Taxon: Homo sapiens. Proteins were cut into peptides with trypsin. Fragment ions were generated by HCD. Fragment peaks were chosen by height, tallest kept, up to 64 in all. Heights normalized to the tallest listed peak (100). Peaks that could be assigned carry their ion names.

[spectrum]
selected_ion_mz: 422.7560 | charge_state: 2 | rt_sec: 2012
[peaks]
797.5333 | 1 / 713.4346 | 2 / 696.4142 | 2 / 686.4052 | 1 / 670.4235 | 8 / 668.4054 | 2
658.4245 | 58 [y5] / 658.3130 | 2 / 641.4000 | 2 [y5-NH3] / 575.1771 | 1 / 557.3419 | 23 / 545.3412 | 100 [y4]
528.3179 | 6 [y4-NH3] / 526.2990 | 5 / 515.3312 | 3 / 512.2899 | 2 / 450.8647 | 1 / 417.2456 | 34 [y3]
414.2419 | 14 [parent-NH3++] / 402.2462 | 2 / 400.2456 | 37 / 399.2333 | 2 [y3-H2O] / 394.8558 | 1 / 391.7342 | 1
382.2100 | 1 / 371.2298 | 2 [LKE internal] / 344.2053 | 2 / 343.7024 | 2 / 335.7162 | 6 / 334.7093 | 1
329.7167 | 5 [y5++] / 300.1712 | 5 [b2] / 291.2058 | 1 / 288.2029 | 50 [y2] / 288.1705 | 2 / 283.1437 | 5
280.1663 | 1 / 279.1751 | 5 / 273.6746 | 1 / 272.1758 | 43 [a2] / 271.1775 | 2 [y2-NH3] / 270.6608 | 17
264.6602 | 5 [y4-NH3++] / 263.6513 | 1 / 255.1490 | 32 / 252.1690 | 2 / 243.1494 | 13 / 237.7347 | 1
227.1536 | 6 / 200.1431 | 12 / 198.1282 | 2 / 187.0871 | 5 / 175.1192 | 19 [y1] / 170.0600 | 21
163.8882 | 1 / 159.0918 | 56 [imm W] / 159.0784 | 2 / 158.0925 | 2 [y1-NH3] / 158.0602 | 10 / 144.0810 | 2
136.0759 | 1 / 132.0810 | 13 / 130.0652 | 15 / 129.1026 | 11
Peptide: WLKELR
Chance of being right: 0.98
Elemental formula: C40H65N11O9
Monoisotopic mass: 843.4967 Da
Precursor error: +0.9 ppm
Matched intensity: 58%
Bond coverage: 5 of 5
Measured neutral mass: 843.497 Da
Residues the ladder does not order: none